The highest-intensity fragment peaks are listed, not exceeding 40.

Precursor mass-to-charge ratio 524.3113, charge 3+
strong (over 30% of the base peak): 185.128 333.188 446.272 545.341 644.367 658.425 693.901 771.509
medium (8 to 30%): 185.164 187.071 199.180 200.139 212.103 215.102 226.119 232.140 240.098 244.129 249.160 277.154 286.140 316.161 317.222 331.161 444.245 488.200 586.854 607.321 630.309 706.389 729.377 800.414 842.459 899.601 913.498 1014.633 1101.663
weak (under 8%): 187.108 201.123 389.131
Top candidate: AIVDASDKIIVLTGR, very strong
Formula: C69H123N19O22
Precursor mass error: +1.9 ppm
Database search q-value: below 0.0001
Protein: corrinoid adenosyltransferase (btuR, Q8KDV3)
Residues the ladder does not order: A1-I2, G14-R15
Identified fragments:
b2	185.13
DA internal	187.07
VD-CO internal	187.11
VD internal	215.10
y2	232.14
DK internal	244.13
VDA internal	286.14
y3-NH3	316.16
SDK internal	331.16
y3	333.19
DASD internal	389.13
SDKI internal	444.25
y4	446.27
y5	545.34
y11²⁺	586.85
y12²⁺	644.37
y6	658.43
y13²⁺	693.90
y7	771.51
b8	800.41
y8	899.60
b9	913.50
y9	1014.63
y10	1101.66

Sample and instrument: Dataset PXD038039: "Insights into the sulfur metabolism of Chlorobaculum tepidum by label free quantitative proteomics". Sample: Chlorobaculum tepidum TLS. Recorded for this sample: material: whole cell lysate; time: 40 hours post incubation. Protease: trypsin. The technique used to fragment the peptides was HCD.